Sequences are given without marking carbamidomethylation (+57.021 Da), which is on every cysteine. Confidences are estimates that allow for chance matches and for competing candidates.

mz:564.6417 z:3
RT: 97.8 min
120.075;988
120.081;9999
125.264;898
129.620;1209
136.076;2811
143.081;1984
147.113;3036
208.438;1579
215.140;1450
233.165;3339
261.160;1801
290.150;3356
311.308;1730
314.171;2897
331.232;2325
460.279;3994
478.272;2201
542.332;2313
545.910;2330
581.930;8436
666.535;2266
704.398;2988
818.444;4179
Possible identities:
- AAFIETLQNMLEALK (confidence 99%)
Formula: C76H126N18O23S
Error: +4.1 ppm
Residues the ladder does not order: I4-Q8, M10-L11, A13-L14
Peaks accounted for: 120.081 [imm. F], 143.081 [b2+], 147.113 [y1+], 215.140 [int. TL], 233.165 [int. FI-CO], 261.160 [int. FI], 290.150 [b3+], 314.171 [int. LEA], 331.232 [y3+], 460.279 [y4+], 704.398 [y6+], 818.444 [y7+]

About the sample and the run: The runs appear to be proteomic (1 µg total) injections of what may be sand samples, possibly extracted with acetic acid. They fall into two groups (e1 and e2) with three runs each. Peptides were generated by digestion with trypsin. Fragmentation technique: HCD.